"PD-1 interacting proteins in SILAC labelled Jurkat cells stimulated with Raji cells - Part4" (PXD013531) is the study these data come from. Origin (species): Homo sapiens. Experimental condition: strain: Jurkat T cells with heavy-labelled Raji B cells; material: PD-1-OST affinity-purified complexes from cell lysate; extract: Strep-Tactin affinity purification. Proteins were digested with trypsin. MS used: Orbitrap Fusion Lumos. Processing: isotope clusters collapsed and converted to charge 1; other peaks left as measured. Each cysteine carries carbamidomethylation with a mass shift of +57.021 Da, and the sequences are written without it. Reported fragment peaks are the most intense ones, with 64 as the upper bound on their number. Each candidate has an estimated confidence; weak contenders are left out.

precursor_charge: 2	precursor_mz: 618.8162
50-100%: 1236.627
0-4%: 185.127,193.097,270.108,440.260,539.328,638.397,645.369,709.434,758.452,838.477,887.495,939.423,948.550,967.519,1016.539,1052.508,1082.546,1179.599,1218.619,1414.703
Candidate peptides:
#1 GPDEEAVVDLGK(+8.01): fairly high
Formula: C46[13C]6H85N11[15N]2O21
Cleavages seen: 8 of 11
Source protein: Sodium bicarbonate cotransporter 3 (SLC4A7, Q9Y6M7)
Location: 12-23
Stretches of unproven order: D9-K12
Assignments:
m/z 440.260: y4
m/z 539.328: y5
m/z 638.397: y6
m/z 709.434: y7
m/z 838.477: y8
m/z 967.519: y9
m/z 1082.546: y10
m/z 1179.599: y11
m/z 270.108: b3
m/z 1236.627: prec